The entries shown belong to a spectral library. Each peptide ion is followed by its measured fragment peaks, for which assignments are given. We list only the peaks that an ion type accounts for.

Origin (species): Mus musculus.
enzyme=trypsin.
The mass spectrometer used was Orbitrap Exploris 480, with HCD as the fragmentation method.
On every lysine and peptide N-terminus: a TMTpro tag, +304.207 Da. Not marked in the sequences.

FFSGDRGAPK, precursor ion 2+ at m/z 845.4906
305.216/38 [whole tag]
416.773/23 [y5++]
424.291/13 [a1]
451.324/28 [y1]
452.286/43 [b1]
548.377/99 [y2]
599.356/14 [b2]
619.415/20 [y3]
676.436/23 [y4]
686.388/13 [b3]
815.513/23 [y5-NH3]
832.539/77 [y5]
836.484/21 [parent-H2O++]
836.976/100 [parent-NH3++]
858.438/43 [b5]
1004.589/12 [y7]
1014.542/35 [b6]
1054.538/15 [b7-NH3]
1091.622/22 [y8]
1114.608/36 [a8]
1125.572/42 [b8-NH3]
1142.600/31 [b8]
1238.690/45 [y9]
Estimated confidence: 99%